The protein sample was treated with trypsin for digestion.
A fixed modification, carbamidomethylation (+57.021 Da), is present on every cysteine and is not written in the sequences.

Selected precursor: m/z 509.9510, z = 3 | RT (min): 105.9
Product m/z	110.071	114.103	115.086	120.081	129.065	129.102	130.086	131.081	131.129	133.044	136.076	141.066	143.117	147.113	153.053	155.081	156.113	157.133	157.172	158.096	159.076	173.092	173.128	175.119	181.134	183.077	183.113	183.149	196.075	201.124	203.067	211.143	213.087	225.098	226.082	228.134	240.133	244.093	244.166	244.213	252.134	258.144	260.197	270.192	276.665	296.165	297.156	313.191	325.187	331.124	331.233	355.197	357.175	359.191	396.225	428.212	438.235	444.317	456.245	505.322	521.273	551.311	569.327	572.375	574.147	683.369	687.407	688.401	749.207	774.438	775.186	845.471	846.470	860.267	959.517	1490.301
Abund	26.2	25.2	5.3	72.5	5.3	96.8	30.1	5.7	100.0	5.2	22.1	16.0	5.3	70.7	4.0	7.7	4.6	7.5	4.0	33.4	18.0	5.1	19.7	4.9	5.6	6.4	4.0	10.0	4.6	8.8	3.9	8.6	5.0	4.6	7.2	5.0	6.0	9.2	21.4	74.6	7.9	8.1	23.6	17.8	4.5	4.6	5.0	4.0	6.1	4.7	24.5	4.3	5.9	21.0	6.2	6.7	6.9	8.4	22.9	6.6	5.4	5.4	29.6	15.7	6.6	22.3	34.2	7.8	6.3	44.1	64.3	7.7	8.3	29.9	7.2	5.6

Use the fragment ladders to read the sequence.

Taking the precursor at m/z 509.9510 with its charge of 3+, we get a neutral mass of 1526.831 Da.

y ions, from the C-terminus, starting at water plus a proton (19.018):
y1 147.113: +128.095 = K
y2 260.197: +113.084 = L/I
y3 331.233: +71.036 = A
y4 444.317: +113.084 = L/I
y5 572.375: +128.058 = Q
y6 687.407: +115.032 = D
y7 774.438: +87.031 = S
y8 845.471: +71.033 = A
y9 959.517: +114.046 = N
MH+ exceeds the last y ion by 568.32, corresponding to residues not identified by this step

b series | from N-terminus | start H+ (1.007):
b2 258.144: +257.137 = maybe E + K, or R + T; order not shown
b3 359.191: +101.047 = T
b4 456.245: +97.054 = P
b5 569.327: +113.082 = L/I
b6 683.369: +114.042 = N

Putting the steps together: {257.137}TPLNASDQLALK. This is not a full sequence. I and L are not distinguished.

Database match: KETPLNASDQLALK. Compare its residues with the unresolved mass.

- KE: calculated 257.138, observed 257.137
Peptide mass: 1526.830 Da (calculated).

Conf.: 99%
Explained peaks: 129.102 -> y1-H2O+, 147.113 -> y1+, 774.438 -> y7+, 687.407 -> y6+, 130.086 -> y1-NH3+, 569.327 -> b5+, 331.233 -> y3+, 260.197 -> y2+, 456.245 -> b4+, 683.369 -> b6+, 359.191 -> b3+, 572.375 -> y5+, 444.317 -> y4+, 846.470 -> y8+ M+1, 258.144 -> b2+, 845.471 -> y8+, 959.517 -> y9+, 438.235 -> b4-H2O+, 428.212 -> DQLA internal, 396.225 -> PLNA internal, 325.187 -> PLN internal, 240.133 -> b2-H2O+, 357.175 -> DQL internal, 331.124 -> SDQ internal